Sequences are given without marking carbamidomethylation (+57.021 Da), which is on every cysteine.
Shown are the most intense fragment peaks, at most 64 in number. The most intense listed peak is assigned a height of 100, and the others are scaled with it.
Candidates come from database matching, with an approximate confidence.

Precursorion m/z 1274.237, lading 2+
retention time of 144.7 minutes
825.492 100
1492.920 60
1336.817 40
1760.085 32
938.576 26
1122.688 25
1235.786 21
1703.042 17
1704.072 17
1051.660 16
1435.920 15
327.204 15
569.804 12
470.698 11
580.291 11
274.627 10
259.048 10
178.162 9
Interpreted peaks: 825.492 -> y7, 938.576 -> y8 +L, 1051.660 -> y9 +L, 1122.688 -> y10 +A, 1235.786 -> y11 +L, 1336.817 -> y12 +T, 1435.920 -> y13 +V, 1492.920 -> y14 +G, 1703.042 -> y16 +PI, 1760.085 -> y17 +G, 327.204 -> b3 +VLN
Top hit: VLNVNTM[+15.9949]GPIGVTLALLPLLQQAR
Confidence: 0.90
PTMs: oxidation on M7 | Formula: C114H199N31O32S | Theoretical neutral mass: 2546.4618 Da | Bonds covered: 11 of 23 | From protein: Retinol dehydrogenase 5 (RDH5, Q92781) | Protein positions: 132-155 | Protein's organism: Homo sapiens | Residues whose order the peaks leave open: V1-N3, V4-M7, P9-I10, P18-R24

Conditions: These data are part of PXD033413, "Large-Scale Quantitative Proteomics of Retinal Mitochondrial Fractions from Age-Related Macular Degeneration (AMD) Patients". Organism: Homo sapiens. Conditions of this sample: material: retinal pigment epithelium, organelle-enriched fraction; clinical group: no AMD (Minnesota Grading System stage 1). The digesting enzyme was trypsin. Which instrument? Orbitrap Fusion Lumos.